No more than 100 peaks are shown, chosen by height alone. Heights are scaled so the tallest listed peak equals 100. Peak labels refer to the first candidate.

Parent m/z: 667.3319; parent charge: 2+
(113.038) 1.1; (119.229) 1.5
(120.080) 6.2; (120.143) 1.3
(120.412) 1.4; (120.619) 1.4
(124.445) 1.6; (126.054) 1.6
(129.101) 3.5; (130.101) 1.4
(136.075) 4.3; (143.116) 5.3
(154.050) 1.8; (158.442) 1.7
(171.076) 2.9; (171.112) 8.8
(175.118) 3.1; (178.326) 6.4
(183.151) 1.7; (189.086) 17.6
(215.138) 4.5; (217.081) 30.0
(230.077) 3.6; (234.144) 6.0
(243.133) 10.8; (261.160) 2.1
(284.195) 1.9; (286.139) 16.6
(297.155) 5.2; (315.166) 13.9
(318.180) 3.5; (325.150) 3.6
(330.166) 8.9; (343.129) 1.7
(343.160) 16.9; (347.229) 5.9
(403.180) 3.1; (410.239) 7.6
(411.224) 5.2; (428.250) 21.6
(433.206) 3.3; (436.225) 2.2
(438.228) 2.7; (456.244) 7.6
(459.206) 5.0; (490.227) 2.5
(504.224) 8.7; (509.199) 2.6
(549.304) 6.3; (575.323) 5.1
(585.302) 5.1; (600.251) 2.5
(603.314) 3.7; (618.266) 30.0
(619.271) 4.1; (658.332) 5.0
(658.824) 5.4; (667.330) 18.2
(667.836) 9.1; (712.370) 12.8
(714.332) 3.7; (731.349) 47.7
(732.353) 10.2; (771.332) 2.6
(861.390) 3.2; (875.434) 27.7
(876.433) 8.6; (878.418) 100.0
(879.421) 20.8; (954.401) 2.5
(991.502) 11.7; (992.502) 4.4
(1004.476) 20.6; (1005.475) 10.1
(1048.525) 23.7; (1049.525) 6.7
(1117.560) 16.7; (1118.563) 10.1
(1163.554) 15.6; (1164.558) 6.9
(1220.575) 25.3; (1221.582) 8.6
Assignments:
- 120.080: F immonium
- 143.116: a2
- 171.112: b2
- 175.118: y1
- 230.077: internal GDG
- 261.160: internal LF
- 286.139: b3
- 315.166: a4
- 318.180: internal GLF
- 325.150: b4-H2O
- 343.160: b4
- 403.180: y2
- 428.250: a5
- 433.206: internal DGLF
- 438.228: b5-H2O
- 456.244: b5
- 504.224: y3
- 575.323: a6
- 585.302: b6-H2O
- 600.251: y4-H2O
- 603.314: b6
- 618.266: y4
- 619.271: y4 M+1
- 658.332: prec-H2O^2+
- 658.824: prec-NH3^2+
- 667.330: prec^2+
- 667.836: prec^2+ M+1
- 714.332: y5-NH3
- 731.349: y5
- 732.353: y5 M+1
- 861.390: y6-NH3
- 878.418: y6
- 879.421: y6 M+1
- 991.502: y7
- 992.502: y7 M+1
- 1048.525: y8
- 1049.525: y8 M+1
- 1163.554: y9
- 1164.558: y9 M+1
- 1220.575: y10
- 1221.582: y10 M+1
Sequences that fit:
1. LGDGLFLNTC[Nethylmaleimide]R [high]
PTMs: N-ethylmaleimide on C10
Chemical formula: C58H92N16O18S
Monoisotopic mass: 1332.6496 Da
Error: -0.3 ppm
Matched intensity: 65%
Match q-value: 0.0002
Measured neutral mass: 1332.649 Da

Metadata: The study covers Yarrowia lipolytica and Rhodotorula toruloides. Digestion: trypsin. Fragmentation | HCD.